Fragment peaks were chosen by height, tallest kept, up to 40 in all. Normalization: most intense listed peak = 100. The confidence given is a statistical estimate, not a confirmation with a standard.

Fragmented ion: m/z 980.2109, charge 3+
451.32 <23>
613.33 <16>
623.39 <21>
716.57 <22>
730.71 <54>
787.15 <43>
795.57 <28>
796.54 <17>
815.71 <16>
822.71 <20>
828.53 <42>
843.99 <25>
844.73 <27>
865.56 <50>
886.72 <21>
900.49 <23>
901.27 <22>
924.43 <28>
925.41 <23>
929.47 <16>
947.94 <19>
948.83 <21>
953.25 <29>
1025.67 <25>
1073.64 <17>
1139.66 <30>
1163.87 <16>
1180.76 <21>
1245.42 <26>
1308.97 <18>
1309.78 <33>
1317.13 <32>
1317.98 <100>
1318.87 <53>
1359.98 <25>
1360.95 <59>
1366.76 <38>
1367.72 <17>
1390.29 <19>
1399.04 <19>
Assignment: [+42.0106]-VEADRPGK[+304.2054]LFIGGLNTETNEK[+304.2054]
Conf.: good, 90%
Chemical formula: C115[13C]14H212N34[15N]2O41 | Theoretical neutral mass: 2937.6021 Da | Intensity explained: 45% | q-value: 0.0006 | Measured neutral mass: 2937.611 Da
Fragment ions: 451.32 = y1; 613.33 = b5; 730.71 = b10^2; 787.15 = b11^2; 795.57 = y4; 796.54 = y4+i; 815.71 = b12^2; 828.53 = y17^3; 843.99 = b13^2; 900.49 = b14^2; 924.43 = y5; 948.83 = b15-H2O^2; 1025.67 = y6; 1139.66 = y7; 1163.87 = y16^2; 1309.78 = y9; 1366.76 = y10; 1367.72 = y10+i; 1390.29 = y20-H2O^2

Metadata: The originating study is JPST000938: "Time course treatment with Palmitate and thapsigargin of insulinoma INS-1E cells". Species sampled: Rattus rattus. Sample details: material: INS-1E insulinoma cells; strain: INS-1E. Digestion: trypsin. Setup: LTQ Orbitrap Velos, CID. MS2 resolution: low (0.5 m/z tolerance).